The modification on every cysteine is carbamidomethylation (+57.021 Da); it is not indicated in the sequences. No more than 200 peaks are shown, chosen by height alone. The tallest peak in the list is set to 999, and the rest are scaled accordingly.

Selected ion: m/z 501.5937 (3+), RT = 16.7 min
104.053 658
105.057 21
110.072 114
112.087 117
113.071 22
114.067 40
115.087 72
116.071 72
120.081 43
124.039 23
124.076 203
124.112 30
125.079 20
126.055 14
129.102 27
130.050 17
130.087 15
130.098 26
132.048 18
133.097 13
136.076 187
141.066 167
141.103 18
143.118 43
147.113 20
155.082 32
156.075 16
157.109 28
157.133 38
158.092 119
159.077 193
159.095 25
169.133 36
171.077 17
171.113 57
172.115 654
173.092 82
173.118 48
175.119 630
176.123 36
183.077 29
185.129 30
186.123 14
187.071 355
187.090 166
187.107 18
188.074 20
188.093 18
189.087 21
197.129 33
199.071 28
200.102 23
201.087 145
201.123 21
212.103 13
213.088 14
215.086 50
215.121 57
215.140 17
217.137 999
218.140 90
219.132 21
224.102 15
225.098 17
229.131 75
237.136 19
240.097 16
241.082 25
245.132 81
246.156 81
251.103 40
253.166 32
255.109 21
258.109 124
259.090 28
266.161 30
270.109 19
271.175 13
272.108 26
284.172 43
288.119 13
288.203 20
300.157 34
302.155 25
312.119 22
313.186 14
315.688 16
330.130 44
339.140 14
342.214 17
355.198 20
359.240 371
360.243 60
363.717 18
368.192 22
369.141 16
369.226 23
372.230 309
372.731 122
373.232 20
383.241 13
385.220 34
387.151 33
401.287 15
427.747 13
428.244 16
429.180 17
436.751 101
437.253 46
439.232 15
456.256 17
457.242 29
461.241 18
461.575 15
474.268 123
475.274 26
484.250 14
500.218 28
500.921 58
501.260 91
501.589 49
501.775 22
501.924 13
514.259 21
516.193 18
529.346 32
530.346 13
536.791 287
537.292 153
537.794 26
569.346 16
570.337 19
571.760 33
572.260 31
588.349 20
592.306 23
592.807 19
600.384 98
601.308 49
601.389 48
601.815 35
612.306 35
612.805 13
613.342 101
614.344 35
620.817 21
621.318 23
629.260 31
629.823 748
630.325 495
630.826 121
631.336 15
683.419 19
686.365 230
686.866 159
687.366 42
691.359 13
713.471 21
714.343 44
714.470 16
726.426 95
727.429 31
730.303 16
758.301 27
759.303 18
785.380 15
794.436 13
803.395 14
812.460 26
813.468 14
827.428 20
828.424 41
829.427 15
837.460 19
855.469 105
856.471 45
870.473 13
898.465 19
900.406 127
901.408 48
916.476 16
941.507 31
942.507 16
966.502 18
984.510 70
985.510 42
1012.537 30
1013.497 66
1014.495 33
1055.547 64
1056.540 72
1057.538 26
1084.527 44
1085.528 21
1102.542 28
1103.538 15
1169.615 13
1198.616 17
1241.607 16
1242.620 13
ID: MLGEAEEIRDIAR
Est. probability: 99%
Alternative assignments: none in contention
Formula: C62H107N19O22S; Theoretical neutral mass: 1501.7559 Da; Intensity explained: 65%; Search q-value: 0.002; Precursor neutral mass: 1501.759 Da; Termini: one end was not made by the enzyme; Stretches of unproven order: A5-E6
Assigned peaks:
175.119 → y1
246.156 → y2
359.240 → y3
474.268 → y4
315.688 → y5++
372.230 → y6++
436.751 → y7++
536.791 → y9++
601.308 → y10++
629.823 → y11++
686.365 → y12++
245.132 → b2
302.155 → b3
157.109 → y1-H2O
158.092 → y1-NH3
229.131 → y2-NH3
342.214 → y3-NH3
456.256 → y4-H2O
457.242 → y4-NH3
613.342 → y5-NH3
726.426 → y6-NH3
363.717 → y6-NH3++
855.469 → y7-NH3
427.747 → y7-H2O++
984.510 → y8-NH3
1055.547 → y9-NH3
592.306 → y10-H2O++
1241.607 → y11-NH3
620.817 → y11-H2O++
217.137 → a2
501.589 → precursor+++
143.118 → internal LG-CO
157.133 → internal IA-CO
159.077 → internal GE-CO
171.113 → internal LG
173.092 → internal EA-CO
183.077 → internal EA-H2O
185.129 → internal IA
187.071 → internal GE
201.087 → internal EA
240.097 → internal GEA-H2O
241.082 → internal EE-H2O
258.109 → internal GEA
259.090 → internal EE
300.157 → internal LGE
312.119 → internal EAE-H2O
330.130 → internal EAE
385.220 → internal IRD
387.151 → internal GEAE
514.259 → internal EIRD
104.053 → Imm-M
112.087 → Imm-R-NH3
105.057 → Imm-M 13C
159.095 → y1-NH3 13C
176.123 → y1 13C
188.074 → internal GE 13C
218.140 → a2 13C
360.243 → y3 13C
372.731 → y6++ 13C
373.232 → y6++ 13C2
437.253 → y7++ 13C
475.274 → y4 13C
501.924 → precursor+++ 13C
537.292 → y9++ 13C
537.794 → y9++ 13C2
592.807 → y10-H2O++ 13C
601.815 → y10++ 13C
614.344 → y5-NH3 13C
621.318 → y11-H2O++ 13C
630.325 → y11++ 13C
630.826 → y11++ 13C2
686.866 → y12++ 13C
687.366 → y12++ 13C2
727.429 → y6-NH3 13C
856.471 → y7-NH3 13C
985.510 → y8-NH3 13C
1242.620 → y11-NH3 13C

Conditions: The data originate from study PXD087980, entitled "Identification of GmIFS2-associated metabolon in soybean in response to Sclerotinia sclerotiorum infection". Sampled organism(s): Glycine max. Sample conditions: strain: Williams 82; material: stem; genotype: GmIFS2-YFP transgenic; treatment: Sclerotinia sclerotiorum infection; extract: anti-GFP co-immunoprecipitation. The proteins underwent trypsin digestion. Data were collected on Q Exactive.